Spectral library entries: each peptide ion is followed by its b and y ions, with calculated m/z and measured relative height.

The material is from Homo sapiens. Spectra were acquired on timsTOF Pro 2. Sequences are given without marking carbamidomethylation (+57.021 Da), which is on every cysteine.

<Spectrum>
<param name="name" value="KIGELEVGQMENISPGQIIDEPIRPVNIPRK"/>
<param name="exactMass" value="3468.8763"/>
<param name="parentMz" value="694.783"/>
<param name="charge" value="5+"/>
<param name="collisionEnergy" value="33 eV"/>
<Mz>428.2504 477.7664 541.3344 543.2866 595.3800 627.3937 659.9013 664.8294 670.3770 717.4148 764.8875 769.4454 773.9568 823.5148 826.4669 830.4988 923.0389 954.5255 971.5652 1015.0813 1085.5659 1214.6085 1328.6515</Mz>
<int>213 551 515 559 228 316 500 765 184 1000 382 515 926 206 559 493 750 478 588 471 456 132 66</int>
<ann>"b4+" "b9++" "b5+" "b10++" "y10++" "y5+" "y11++" "b12++" "b6+" "y12++" "b14++" "b7+" "y13++" "y7+" "b8+" "y14++" "y16++" "b9+" "y17++" "y18++" "b10+" "b11+" "b12+"</ann>
</Spectrum>

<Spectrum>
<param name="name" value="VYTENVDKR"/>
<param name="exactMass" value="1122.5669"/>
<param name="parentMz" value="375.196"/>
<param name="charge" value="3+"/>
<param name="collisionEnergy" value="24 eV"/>
<Mz>418.2408 431.2249 475.2349 517.3093 631.3522 760.3948 861.4424</Mz>
<int>271 806 419 209 1000 457 380</int>
<ann>"y3+" "y7++" "b8++" "y4+" "y5+" "y6+" "y7+"</ann>
</Spectrum>

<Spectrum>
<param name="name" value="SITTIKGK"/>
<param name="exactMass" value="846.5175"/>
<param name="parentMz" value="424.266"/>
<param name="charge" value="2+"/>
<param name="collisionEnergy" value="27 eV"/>
<Mz>332.2292 445.3133 546.3610 647.4086 760.4927</Mz>
<int>335 242 479 1000 361</int>
<ann>"y3+" "y4+" "y5+" "y6+" "y7+"</ann>
</Spectrum>

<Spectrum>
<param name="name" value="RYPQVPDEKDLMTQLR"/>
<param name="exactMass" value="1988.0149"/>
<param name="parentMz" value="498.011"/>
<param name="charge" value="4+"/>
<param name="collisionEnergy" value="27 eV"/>
<Mz>288.2030 320.1717 381.2206 416.2616 502.7815 517.3093 545.2831 557.2880 567.3028 614.8015 624.8163 644.3515 648.3497 673.3427 761.4338 876.4608 1004.5557 1248.6252</Mz>
<int>215 419 446 500 548 436 1000 554 414 500 446 102 893 199 484 677 333 285</int>
<ann>"y2+" "b2+" "y6++" "y3+" "y8++" "y4+" "b4+" "b9++" "y9++" "b10++" "y10++" "b5+" "y5+" "y11++" "y6+" "y7+" "y8+" "y10+"</ann>
</Spectrum>

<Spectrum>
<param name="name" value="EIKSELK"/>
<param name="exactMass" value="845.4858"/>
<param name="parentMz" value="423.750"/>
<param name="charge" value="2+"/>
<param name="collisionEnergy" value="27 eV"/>
<Mz>243.1339 260.1969 371.2289 389.2395 458.2609 476.2715 587.3035 604.3665 700.3876 717.4505</Mz>
<int>234 234 468 223 698 785 98 1000 309 208</int>
<ann>"b2+" "y2+" "b3+" "y3+" "b4+" "y4+" "b5+" "y5+" "b6+" "y6+"</ann>
</Spectrum>

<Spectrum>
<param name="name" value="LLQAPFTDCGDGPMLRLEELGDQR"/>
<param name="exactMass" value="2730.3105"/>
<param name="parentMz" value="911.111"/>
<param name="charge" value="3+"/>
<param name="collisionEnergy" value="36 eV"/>
<Mz>303.1775 355.2340 418.2045 426.2711 475.2260 523.3239 588.3100 614.8359 670.3923 757.3932 771.4399 814.9067 843.4174 846.3952 886.4669 886.9266 923.4327 959.4792 980.9462 1031.4701 1046.4976 1105.0043 1115.5803 1153.5306 1189.0492 1218.5459 1228.6644 1253.0785</Mz>
<int>65 635 216 1000 98 144 192 348 141 269 153 223 192 96 158 84 153 82 62 115 125 132 24 521 149 46 53 216</int>
<ann>"y2+" "b3+" "y3+" "b4+" "y4+" "b5+" "y5+" "y10++" "b6+" "y13++" "b7+" "y14++" "y15++" "y7+" "b8+" "b16++" "y16++" "y8+" "y17++" "y18++" "b9+" "y19++" "y9+" "y20++" "y21++" "b11+" "y10+" "y22++"</ann>
</Spectrum>

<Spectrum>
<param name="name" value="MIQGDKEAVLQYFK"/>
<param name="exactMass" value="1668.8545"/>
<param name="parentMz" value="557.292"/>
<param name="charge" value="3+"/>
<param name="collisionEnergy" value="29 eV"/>
<Mz>245.1318 294.1812 349.6972 373.1904 437.2104 457.2445 545.2388 563.3188 585.3031 649.3430 698.3872 713.3723 769.9143 797.4556 802.3763 868.4927 873.4135 972.4819 997.5353 1085.5659 1240.6572</Mz>
<int>229 486 491 286 366 389 354 491 886 349 1000 857 491 263 411 354 69 491 120 434 354</int>
<ann>"b2+" "y2+" "y5++" "b3+" "b8++" "y3+" "b5+" "y9++" "y4+" "y11++" "y5+" "y12++" "y13++" "y6+" "b7+" "y7+" "b8+" "b9+" "y8+" "b10+" "y10+"</ann>
</Spectrum>